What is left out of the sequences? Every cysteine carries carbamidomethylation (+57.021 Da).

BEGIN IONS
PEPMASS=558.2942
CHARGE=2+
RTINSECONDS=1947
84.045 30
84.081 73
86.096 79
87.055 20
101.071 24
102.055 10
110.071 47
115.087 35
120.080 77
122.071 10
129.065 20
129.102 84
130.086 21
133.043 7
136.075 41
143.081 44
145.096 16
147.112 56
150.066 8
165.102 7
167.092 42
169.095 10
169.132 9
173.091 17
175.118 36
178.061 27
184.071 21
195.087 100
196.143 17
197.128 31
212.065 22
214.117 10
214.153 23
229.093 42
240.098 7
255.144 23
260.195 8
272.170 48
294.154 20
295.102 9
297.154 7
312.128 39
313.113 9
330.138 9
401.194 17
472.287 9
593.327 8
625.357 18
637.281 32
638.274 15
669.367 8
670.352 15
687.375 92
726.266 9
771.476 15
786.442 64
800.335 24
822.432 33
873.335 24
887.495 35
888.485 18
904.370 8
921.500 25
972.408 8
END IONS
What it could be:
  NNTVQSSIPR - almost certain, 99%
Chemical formula: C45H78N16O17
Monoisotopic mass: 1114.5731 Da
Matched intensity: 34%
Backbone bonds with an ion: 6 of 9
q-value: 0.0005
Residues whose order the peaks leave open: Q5-S6, S7-I8
Peak identities:
175.118  y1+
272.170  y2+
472.287  y4+
687.375  y6+
786.442  y7+
887.495  y8+
229.093  b2+
330.138  b3+
255.144  y2-NH3+
669.367  y6-H2O+
670.352  y6-NH3+
212.065  b2-NH3+
312.128  b3-H2O+
313.113  b3-NH3+
87.055  a1+
84.045  imm. Q-NH3
86.096  imm. L/I
101.071  imm. Q

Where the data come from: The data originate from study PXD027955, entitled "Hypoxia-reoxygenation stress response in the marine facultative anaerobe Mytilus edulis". Sample species: Mytilus edulis. The proteins were cleaved with trypsin. For these measurements the instrument was Q Exactive.